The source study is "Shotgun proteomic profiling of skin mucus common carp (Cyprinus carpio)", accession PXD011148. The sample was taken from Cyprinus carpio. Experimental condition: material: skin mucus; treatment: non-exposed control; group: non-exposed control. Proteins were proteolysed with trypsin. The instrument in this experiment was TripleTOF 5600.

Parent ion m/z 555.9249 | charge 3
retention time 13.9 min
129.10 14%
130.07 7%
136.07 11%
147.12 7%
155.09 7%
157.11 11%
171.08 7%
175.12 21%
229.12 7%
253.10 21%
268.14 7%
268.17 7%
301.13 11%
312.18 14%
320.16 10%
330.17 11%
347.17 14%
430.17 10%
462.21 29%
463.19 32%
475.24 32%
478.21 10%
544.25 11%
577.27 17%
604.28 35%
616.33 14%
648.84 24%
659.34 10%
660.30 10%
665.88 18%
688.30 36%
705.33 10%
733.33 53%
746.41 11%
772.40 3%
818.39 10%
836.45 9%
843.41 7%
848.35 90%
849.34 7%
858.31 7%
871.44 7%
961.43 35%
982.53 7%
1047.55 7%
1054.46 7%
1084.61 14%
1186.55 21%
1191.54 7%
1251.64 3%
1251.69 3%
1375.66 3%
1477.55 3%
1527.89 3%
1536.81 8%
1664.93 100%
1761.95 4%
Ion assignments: Imm-Y = 136.07, y_1+ = 175.12, internal LD = 229.12, internal YH = 301.13, y_2+ = 312.18, internal EYH = 430.17, b_4-H2O+ = 462.21, b_4-NH3+ = 463.19, y_3+ = 475.24, b_5+ = 577.27, y_4+ = 604.28, b_6-NH3+ = 688.30, b_6+ = 705.33, y_5+ = 733.33, y_6+ = 848.35, y_7+ = 961.43, y_9+ = 1186.55, b_10+ = 1191.54
Best hit: QVHDPQLDEEYHR
Match confidence: 99%
Modified residues: none; Error: -0.9 ppm; Matched intensity: 51%; Cleavages seen: 9 of 12; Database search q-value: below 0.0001; Residues the ladder does not order: Q1-D4